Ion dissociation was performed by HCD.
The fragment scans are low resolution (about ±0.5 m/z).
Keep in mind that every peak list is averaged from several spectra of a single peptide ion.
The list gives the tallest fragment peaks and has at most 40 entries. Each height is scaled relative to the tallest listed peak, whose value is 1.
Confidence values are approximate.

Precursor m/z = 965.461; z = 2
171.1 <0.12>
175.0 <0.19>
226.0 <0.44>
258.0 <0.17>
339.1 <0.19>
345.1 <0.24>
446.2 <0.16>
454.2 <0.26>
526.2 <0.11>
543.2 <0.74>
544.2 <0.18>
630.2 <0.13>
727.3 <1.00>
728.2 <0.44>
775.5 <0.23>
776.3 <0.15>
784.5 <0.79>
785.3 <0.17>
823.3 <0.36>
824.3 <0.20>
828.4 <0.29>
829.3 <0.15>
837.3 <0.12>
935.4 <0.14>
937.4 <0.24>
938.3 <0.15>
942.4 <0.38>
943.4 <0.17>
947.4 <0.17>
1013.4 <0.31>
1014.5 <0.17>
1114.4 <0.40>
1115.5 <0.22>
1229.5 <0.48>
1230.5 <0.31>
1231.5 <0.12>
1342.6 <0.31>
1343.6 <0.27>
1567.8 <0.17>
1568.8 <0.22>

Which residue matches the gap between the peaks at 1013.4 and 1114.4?
The gap amounts to 101.0; the matching residue is threonine (T) at residue mass 101.0.

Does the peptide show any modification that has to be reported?
Negative.

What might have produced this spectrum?
1) SSTSPQLDTANTPSPPSSR	secure

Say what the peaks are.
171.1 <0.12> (?)
175.0 <0.19> (y1 or b2)
226.0 <0.44> (?)
258.0 <0.17> (b3-18)
339.1 <0.19> (?)
345.1 <0.24> (b4-18)
446.2 <0.16> (y4)
454.2 <0.26> (?)
526.2 <0.11> (y5-17)
543.2 <0.74> (y5)
544.2 <0.18> (y5 isotope)
630.2 <0.13> (y6)
727.3 <1.00> (y7)
728.2 <0.44> (y7 isotope)
775.5 <0.23> (y15-18^2)
776.3 <0.15> (?)
784.5 <0.79> (y15^2)
785.3 <0.17> (?)
823.3 <0.36> (?)
824.3 <0.20> (?)
828.4 <0.29> (y8)
829.3 <0.15> (y8 isotope)
837.3 <0.12> (?)
935.4 <0.14> (?)
937.4 <0.24> (?)
938.3 <0.15> (?)
942.4 <0.38> (y9)
943.4 <0.17> (y9 isotope)
947.4 <0.17> (?)
1013.4 <0.31> (y10)
1014.5 <0.17> (y10 isotope)
1114.4 <0.40> (y11)
1115.5 <0.22> (y11 isotope)
1229.5 <0.48> (y12)
1230.5 <0.31> (y12 isotope)
1231.5 <0.12> (?)
1342.6 <0.31> (y13)
1343.6 <0.27> (y13 isotope)
1567.8 <0.17> (y15)
1568.8 <0.22> (?)

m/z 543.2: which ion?
The peak at m/z 543.2 is the ion y5, which here means the last 5 residues (PPSSR), charge 1+.

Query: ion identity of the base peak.
The ion y7 gives the peak at m/z 727.3; it corresponds to the last 7 residues (PSPPSSR), charge 1+.

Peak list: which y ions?
y4, y5, y6, y7, y8, y9, y10, y11, y12, y13 and y15.